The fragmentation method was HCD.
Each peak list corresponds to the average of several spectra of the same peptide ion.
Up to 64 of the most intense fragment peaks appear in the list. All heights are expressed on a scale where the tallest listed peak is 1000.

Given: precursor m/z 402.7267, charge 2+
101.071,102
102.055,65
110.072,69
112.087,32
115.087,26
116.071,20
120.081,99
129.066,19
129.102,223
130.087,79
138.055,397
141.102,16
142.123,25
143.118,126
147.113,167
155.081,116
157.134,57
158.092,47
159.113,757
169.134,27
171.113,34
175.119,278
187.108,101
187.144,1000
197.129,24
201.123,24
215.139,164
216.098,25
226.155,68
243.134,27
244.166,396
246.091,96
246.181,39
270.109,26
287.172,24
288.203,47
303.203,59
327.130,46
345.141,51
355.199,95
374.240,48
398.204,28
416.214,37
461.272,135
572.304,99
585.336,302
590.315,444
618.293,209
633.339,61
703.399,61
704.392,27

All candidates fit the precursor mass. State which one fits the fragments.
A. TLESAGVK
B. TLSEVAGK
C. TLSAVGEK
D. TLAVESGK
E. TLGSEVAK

Pick A, TLESAGVK. Matched b and y ions by option: 8 for A, 5 for B, 4 for C, 4 for D and 4 for E.

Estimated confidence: 99%
Interpreted peaks:
* 187.14 = a2
* 590.32 = y6
* 129.10 = y1-H2O
* 147.11 = y1
* 215.14 = b2
* 461.27 = y5
* 572.30 = y6-H2O
* 130.09 = y1-NH3
* 102.06 = Imm-E
* 703.40 = y7
* 303.20 = y3
* 345.14 = int. ESAG
* 374.24 = y4
* 246.18 = y2
* 704.39 = y7+i
* 216.10 = int. SAG
* 197.13 = b2-H2O